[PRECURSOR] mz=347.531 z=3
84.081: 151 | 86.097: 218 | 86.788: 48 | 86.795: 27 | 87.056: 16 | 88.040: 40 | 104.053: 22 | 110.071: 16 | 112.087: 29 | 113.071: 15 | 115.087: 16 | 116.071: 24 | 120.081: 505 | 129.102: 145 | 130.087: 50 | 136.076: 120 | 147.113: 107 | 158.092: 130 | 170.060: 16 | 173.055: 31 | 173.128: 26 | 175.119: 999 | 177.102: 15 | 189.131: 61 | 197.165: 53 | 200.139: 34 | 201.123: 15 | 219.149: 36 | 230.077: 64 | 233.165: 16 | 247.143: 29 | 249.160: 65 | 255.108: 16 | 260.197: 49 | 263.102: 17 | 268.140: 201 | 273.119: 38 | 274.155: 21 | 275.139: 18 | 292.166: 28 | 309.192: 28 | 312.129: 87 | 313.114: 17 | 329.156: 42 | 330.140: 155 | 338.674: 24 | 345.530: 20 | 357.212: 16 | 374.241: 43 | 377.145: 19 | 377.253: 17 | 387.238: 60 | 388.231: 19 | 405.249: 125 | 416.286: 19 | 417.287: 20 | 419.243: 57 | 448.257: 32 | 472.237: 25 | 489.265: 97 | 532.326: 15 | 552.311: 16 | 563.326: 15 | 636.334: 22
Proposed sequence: KYIFDNIK (confidence 99%)
Calculated monoisotopic mass: 1039.5702 Da; Explained intensity: 42%; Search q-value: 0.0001; Organism: Psylliodes chrysocephalus; Precursor neutral mass: 1039.571 Da
Fragment annotation: {"120.081": "immonium F", "86.097": "immonium L/I", "84.081": "immonium K-NH3", "129.102": "y1-H2O", "405.249": "b3", "136.076": "immonium Y", "147.113": "y1", "489.265": "y4", "387.238": "b3-H2O", "130.087": "y1-NH3", "260.197": "y2", "374.241": "y3", "88.040": "immonium D", "292.166": "b2", "472.237": "y4-NH3", "636.334": "y5", "274.155": "b2-H2O", "377.145": "int FDN", "275.139": "b2-NH3", "377.253": "a3", "87.056": "immonium N", "357.212": "y3-NH3"}

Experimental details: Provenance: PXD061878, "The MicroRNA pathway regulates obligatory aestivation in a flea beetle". Biological source: Psylliodes chrysocephalus. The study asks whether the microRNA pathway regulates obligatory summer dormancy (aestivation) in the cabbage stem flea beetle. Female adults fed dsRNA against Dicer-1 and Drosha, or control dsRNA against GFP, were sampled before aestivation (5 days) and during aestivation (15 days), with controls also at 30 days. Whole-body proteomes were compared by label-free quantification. Sample details: material: whole body, adult females (pool of 4). For digestion, trypsin was used. The spectra come from Q Exactive, and fragmentation was by HCD.